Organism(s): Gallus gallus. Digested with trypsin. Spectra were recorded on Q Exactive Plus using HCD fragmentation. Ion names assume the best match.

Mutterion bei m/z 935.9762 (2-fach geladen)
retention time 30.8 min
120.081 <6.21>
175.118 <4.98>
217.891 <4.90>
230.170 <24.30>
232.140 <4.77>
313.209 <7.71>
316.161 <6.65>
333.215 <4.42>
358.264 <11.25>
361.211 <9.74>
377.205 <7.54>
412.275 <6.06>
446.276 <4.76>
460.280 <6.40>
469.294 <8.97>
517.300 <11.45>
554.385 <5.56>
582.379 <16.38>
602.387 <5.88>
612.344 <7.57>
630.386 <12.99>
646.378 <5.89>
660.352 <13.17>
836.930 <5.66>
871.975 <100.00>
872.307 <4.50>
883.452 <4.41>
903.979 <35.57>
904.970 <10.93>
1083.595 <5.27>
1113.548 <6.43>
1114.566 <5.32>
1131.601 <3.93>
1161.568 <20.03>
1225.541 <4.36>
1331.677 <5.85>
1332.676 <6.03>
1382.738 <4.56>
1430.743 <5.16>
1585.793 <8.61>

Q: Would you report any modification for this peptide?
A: Yes. Modification(s): a TMT 6/10/11-plex tag on the N-terminus, oxidation on M10 and oxidation on M11.

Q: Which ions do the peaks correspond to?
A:
y1+: 175.12
y2+: 232.14
y4+: 446.28
b1+: 361.21
b2+: 460.28
b3+: 517.30
b4+: 630.39
b9+: 1131.60
y3-NH3+: 316.16
a1+: 333.22
a4+: 602.39
prec-CH4SO++: 903.98
Imm-F: 120.08
intact tag: 230.17

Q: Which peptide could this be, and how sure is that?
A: [TMT6plex]-MVGLPAAFDM[Oxidation]M[Oxidation]LTGR
Probability correct: 99%
Alternatives: none close

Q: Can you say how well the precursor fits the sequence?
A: A theoretical m/z of 935.9750 puts the error at +1.3 ppm.

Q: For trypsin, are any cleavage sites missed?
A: Missed cleavages: none.

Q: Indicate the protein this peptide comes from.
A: Trifunctional enzyme subunit alpha, mitochondrial (HADHA, A0A8V0YB61), residues 224 to 238 (not unique: other genes encoding it, 1).

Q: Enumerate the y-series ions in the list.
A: y1, y2 and y4.